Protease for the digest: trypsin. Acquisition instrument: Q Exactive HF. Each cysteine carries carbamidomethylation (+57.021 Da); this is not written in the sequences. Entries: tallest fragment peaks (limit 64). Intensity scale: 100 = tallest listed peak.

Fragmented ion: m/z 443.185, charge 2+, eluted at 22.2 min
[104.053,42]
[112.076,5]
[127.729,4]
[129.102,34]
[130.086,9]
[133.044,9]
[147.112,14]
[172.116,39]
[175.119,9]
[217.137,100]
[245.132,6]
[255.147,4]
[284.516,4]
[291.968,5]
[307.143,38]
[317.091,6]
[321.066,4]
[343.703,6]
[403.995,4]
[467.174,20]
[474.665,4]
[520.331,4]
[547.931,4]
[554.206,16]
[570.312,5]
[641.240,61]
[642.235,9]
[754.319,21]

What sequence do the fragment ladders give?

For precursor m/z 443.185 and charge 2+: neutral mass 884.355 Da.

The y series is read from the C-terminus and starts from water plus a proton (19.018):
y1 147.112: +128.094 = K
y2 307.143: +160.031 = C(+57.02)
y3 467.174: +160.031 = C(+57.02)
y4 554.206: +87.032 = S
y5 641.240: +87.034 = S
y6 754.319: +113.079 = L/I
From the final y ion to the whole peptide (MH+): 131.04 = M

Record: peptide MLSSCCK, matched; mass 884.355 Da, calculated. The ladders do not distinguish L from I.

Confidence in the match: very strong, 99%
Labelled peaks:
147.112  y(1)
307.143  y(2)
467.174  y(3)
554.206  y(4)
641.240  y(5)
754.319  y(6)
245.132  b(2)
129.102  y(1)-H2O
130.086  y(1)-NH3
217.137  a(2)
321.066  int(CC)
104.053  immonium M
133.044  immonium C(cam)